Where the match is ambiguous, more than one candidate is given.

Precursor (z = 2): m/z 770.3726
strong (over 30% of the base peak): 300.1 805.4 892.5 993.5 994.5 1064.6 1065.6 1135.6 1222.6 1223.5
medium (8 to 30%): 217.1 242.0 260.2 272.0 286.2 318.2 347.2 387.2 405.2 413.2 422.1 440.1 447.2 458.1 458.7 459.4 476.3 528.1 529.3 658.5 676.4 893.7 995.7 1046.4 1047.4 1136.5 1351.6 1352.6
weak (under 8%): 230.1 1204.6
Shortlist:
1. TSESAATSESIESLK 0.99
Chemical formula: C62H106N16O29 | Mass error: -0.3 ppm | Cleavages seen: 10 of 14 | Order taken from the database: T1-S2, S10-E12, L14-K15
What each peak is:
260.2 → y2
300.1 → b3-H2O
318.2 → b3
347.2 → y3
387.2 → b4-H2O
405.2 → b4
458.1 → b5-H2O
476.3 → y4 or b5
676.4 → y6
805.4 → y7
892.5 → y8
993.5 → y9
994.5 → y9 iso1
1064.6 → y10
1065.6 → y10 iso1
1135.6 → y11
1136.5 → y11 iso1
1204.6 → y12-H2O
1222.6 → y12
1223.5 → y12 iso1
1351.6 → y13

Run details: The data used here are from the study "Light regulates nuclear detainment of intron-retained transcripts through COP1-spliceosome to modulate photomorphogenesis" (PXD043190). The sample under study is from Arabidopsis thaliana. Sample details: genotype: DCS6 overexpression (YFP tag); treatment: immunoprecipitation bait DCS6 (YFP tag). The proteins underwent trypsin digestion. Fragmentation was carried out by HCD, with Orbitrap Fusion as the instrument. Low-resolution MS/MS; allow 0.5 m/z on fragment masses.